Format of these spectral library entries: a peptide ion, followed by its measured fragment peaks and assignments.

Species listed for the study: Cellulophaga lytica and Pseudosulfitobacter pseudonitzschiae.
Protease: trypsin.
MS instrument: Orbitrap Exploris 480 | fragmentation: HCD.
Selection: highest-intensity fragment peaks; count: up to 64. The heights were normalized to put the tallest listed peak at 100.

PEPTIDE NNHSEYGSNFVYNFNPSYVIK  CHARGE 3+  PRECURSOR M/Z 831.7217
120.081/100.0 <Imm-F>
1244.633/81.0 <y10>
706.415/74.5 <y6>
136.076/69.4 <Imm-Y>
1003.385/67.2 <b9>
575.731/63.5 <b10++>
1150.454/56.3 <b10>
1081.568/47.1 <y9>
820.461/41.5 <y7>
967.528/35.6 <y8>
823.908/27.8
1249.527/27.8 <b11>
278.114/21.6 <int. YN>
502.196/21.4 <b9++>
237.124/18.5
493.191/17.9 <b9-H2O++>
147.113/17.0 <y1>
745.286/16.8 <b6>
1093.540/16.5
582.228/15.8 <b5>
567.219/15.6 <b10-NH3++>
889.335/15.3 <b8>
985.380/14.7 <b9-H2O>
968.551/14.5
561.735/14.3
129.102/13.9 <y1-H2O>
1092.532/13.8
1227.608/13.5 <y10-NH3>
447.224/12.6 <int. PSYV>
553.220/12.5
101.071/11.6
262.119/11.5 <int. NF>
802.306/11.2 <b7>
871.332/10.9 <b8-H2O>
260.197/10.9 <y2>
1343.694/10.6 <y11>
1122.462/10.3 <a10>
602.756/10.1
234.123/9.5 <int. NF-CO>
359.266/9.3 <y3>
566.726/9.2 <b10-H2O++>
1012.497/8.9
1061.531/8.9
1133.425/8.6 <b10-NH3>
1232.492/8.5 <b11-NH3>
348.153/8.4 <int. PSY>
522.329/8.2 <y4>
561.263/7.6
544.211/7.4
1207.635/7.4
560.314/7.2
456.196/7.2
130.086/7.1 <y1-NH3>
1097.556/7.1
299.137/6.9 <int. NPS>
366.154/6.8 <b3>
453.184/6.7 <b4>
455.193/6.7
1646.812/6.7
625.275/6.3 <b11++>
837.351/6.3 <b14++>
962.462/5.8
425.183/5.6 <int. YNF>
558.212/5.6
How sure: confident

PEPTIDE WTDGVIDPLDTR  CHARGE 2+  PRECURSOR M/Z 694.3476
601.331/100.0 <y5>
829.443/49.0 <y7>
159.092/43.8 <Imm-W>
1100.559/42.4 <y10>
276.167/34.6 <y2>
716.358/29.8 <y6>
985.533/20.5 <y9>
1201.608/19.1 <y11>
130.065/12.0
514.228/10.7
260.140/10.7 <a2>
288.135/10.6 <b2>
136.076/9.7
531.257/9.0 <a5>
271.108/8.7
129.103/8.7
928.509/6.5 <y8>
559.251/6.5 <b5>
120.081/6.1
443.156/5.9
460.185/5.8 <b4>
373.172/5.8 <int. TDGV>
242.128/5.8
386.135/5.4
698.390/5.4
542.225/5.3
338.183/4.8
132.081/4.4
215.118/4.3
756.408/4.3
170.061/4.3
216.114/4.0
175.120/3.9 <y1>
274.104/3.5 <int. TDG>
243.110/3.5
345.177/3.4
170.096/3.3
1003.532/3.3
272.124/3.3 <int. DGV>
541.244/3.2 <b5-H2O>
496.223/3.0
677.327/2.8
855.545/2.8
385.152/2.7 <b3-H2O>
368.124/2.7
584.310/2.6 <y5-NH3>
742.461/2.5
486.252/2.5
391.195/2.5 <y3>
181.098/2.4
676.831/2.4
187.088/2.3
926.581/2.3
292.130/2.1
147.113/2.1
515.239/2.0
403.162/2.0 <b3>
676.356/2.0
110.072/2.0
302.150/2.0
685.335/2.0
355.162/1.9
671.424/1.9
301.170/1.9
How sure: confident

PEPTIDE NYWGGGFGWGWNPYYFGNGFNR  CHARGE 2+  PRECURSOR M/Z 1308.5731
1234.564/100.0 <y10>
811.384/50.1 <y7>
664.316/46.1 <y6>
1348.604/35.4 <y11>
1591.715/27.9 <y13>
974.451/27.3 <y8>
250.119/22.0 <a2>
159.092/19.6 <Imm-W>
464.192/14.2 <b3>
278.113/13.6 <b2>
493.254/11.2 <y4>
1835.813/10.5 <y15 13C>
1534.679/9.3 <y12>
607.287/9.0 <y5>
822.330/8.1 <b8-NH3>
782.328/8.0 <b7>
1535.702/7.9
1834.815/7.9 <y15>
805.336/7.7
521.216/7.7 <b4>
1137.510/7.7 <y9>
175.120/7.4 <y1>
534.245/7.4
562.240/7.3
1217.540/7.1 <y10-NH3>
765.302/7.0 <b7-NH3>
1008.409/6.8 <b9-NH3>
1251.503/6.1 <b11-NH3>
289.163/5.9 <y2>
619.261/5.7
1365.542/5.7 <b12-NH3>
1778.786/5.6 <y14 13C>
794.353/5.6 <y7-NH3>
505.219/5.6
477.224/5.4
839.353/5.3 <b8>
1105.467/5.3
748.320/5.2
1025.422/5.2 <b9>
544.234/5.0 <int. WGWN>
919.388/4.8
737.298/4.7
1777.789/4.7 <y14>
635.258/4.5 <b6>
1170.523/4.5
358.152/4.4 <int. GWN>
754.335/4.2 <a7>
1065.435/4.2 <b10-NH3>
862.372/4.2
1082.448/4.2 <b10>
618.234/3.9 <b6-NH3>
601.256/3.9
1235.934/3.8
1300.086/3.8
720.322/3.7
1292.539/3.7
1268.517/3.7 <b11>
1382.578/3.7 <b12>
703.297/3.7
436.228/3.6 <y3>
137.178/3.6
2153.914/3.5
997.425/3.4 <a9>
1161.512/3.4 <y20-NH3++>
How sure: confident

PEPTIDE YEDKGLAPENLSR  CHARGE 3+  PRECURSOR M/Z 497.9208
136.076/100.0 <Imm-Y>
538.296/86.3
618.339/54.9
358.191/53.4 <y6++>
715.371/52.7 <y6>
489.280/43.7 <y4>
129.102/42.6
120.081/32.4
547.322/28.9
619.829/25.6
373.237/23.9
434.236/23.5
175.119/22.7 <y1>
487.774/22.7
777.375/21.0 <b7>
689.399/19.2
265.118/16.4 <a2>
847.469/15.4
147.113/13.3
349.188/13.2 <y6-H2O++>
207.114/13.1
750.385/12.3
600.318/11.6 <y11++>
415.231/11.3
205.099/11.1
227.103/10.8
881.443/10.5
655.849/10.4 <y12-H2O++>
655.353/10.3
619.351/9.7
809.414/9.7
130.087/9.5
956.530/9.2 <y9>
706.350/9.2 <b6>
349.679/8.7 <y6-NH3++>
104.053/8.7
610.824/8.5
199.108/8.2
786.414/8.2 <y7>
760.431/8.0
430.755/7.8
880.424/7.7
543.286/7.6
485.275/7.5
698.361/7.2
159.113/7.2
457.282/7.2
221.129/7.2
143.119/6.9
262.152/6.9 <y2>
386.720/6.9
293.115/6.7 <b2>
831.469/6.6
306.148/6.4
226.120/6.3
155.083/6.2
102.055/6.2 <Imm-E>
331.177/6.1
529.293/6.0
187.108/6.0
423.716/6.0
662.371/5.8
375.191/5.7
244.131/5.4
How sure: confident

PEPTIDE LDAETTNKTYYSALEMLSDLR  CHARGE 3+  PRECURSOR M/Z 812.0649
159.113/100.0
863.431/76.9 <y7>
734.387/66.3 <y6>
136.076/57.5 <Imm-Y>
288.203/53.5 <y2>
603.348/42.8 <y5>
976.514/42.7 <y8>
129.102/39.9
490.262/38.2 <y4>
947.435/28.5
187.108/25.9
120.081/23.3
1134.578/23.1 <y10>
1061.480/22.8
229.120/21.7 <b2>
159.093/20.6
1047.545/18.8 <y9>
1277.626/16.1
1075.516/15.8
275.208/15.7
229.093/15.7
563.326/13.8
720.837/13.5 <b13-H2O++>
1137.541/12.7 <b10>
403.230/12.3 <y3>
300.156/11.7 <b3>
895.431/11.7
201.123/11.1 <a2>
1190.568/10.7
1297.649/10.4 <y11>
944.127/10.0
845.429/9.8 <y14++>
1189.575/9.7
1066.560/9.6
1125.066/9.6
685.315/9.3 <b12-H2O++>
243.137/9.3
974.484/9.0 <b9>
595.285/8.9
175.120/8.8 <y1>
1198.589/8.4
949.451/8.2
852.087/7.9
839.461/7.7
147.113/7.6
803.923/7.4
376.163/7.4
1300.613/7.3 <b11>
1104.037/7.2
212.067/7.2
429.198/7.1 <b4>
929.445/7.0
1020.157/6.9
956.478/6.8 <b9-H2O>
1383.701/6.8
1199.107/6.8
301.152/6.8
114.092/6.4
1458.685/6.3 <b13>
1006.998/6.3
1460.714/6.3 <y12>
1014.477/6.2
1303.661/6.2
390.235/6.1
How sure: confident